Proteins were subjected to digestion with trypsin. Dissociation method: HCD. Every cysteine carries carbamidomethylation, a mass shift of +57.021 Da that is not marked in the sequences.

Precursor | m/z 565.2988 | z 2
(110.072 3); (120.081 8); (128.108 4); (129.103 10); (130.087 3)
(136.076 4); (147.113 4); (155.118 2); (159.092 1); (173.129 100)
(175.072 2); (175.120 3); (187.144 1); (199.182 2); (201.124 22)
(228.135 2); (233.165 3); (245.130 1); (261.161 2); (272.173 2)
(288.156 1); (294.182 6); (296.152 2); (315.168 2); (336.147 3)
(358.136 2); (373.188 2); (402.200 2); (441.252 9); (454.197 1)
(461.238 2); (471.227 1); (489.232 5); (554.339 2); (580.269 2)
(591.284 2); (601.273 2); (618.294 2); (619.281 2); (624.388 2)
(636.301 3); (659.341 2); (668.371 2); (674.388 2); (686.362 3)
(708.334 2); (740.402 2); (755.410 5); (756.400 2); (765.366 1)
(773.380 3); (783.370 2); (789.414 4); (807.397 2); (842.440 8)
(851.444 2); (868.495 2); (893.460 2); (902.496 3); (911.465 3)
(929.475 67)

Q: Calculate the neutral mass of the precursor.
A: 1128.583 Da = 2 × (m/z − 1.00728).

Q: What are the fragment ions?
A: 147.113 -> y(1); 294.182 -> y(2); 441.252 -> y(3); 554.339 -> y(4); 668.371 -> y(5); 755.410 -> y(6); 842.440 -> y(7); 929.475 -> y(8); 201.124 -> b(2); 288.156 -> b(3); 129.103 -> y(1)-H2O; 130.087 -> y(1)-NH3; 911.465 -> y(8)-H2O; 173.129 -> a(2); 175.072 -> int SS; 228.135 -> int NL; 233.165 -> int LF-CO; 261.161 -> int LF; 315.168 -> int SNL; 402.200 -> int SSNL; 120.081 -> imm(F)

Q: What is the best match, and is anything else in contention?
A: {"TVSSSNLFFK": "99%"}

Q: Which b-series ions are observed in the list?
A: b2 and b3.

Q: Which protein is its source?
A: FERM domain-containing protein 5 (FRMD5, Q7Z6J6), residues 304 to 313.

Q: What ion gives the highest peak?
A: The signal at m/z 173.129 corresponds to a(2), namely the first 2 residues (TV), charge 1+, minus CO.

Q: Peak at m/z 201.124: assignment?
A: Assignment for m/z 201.124: b(2), i.e. the first 2 residues (TV), charge 1+.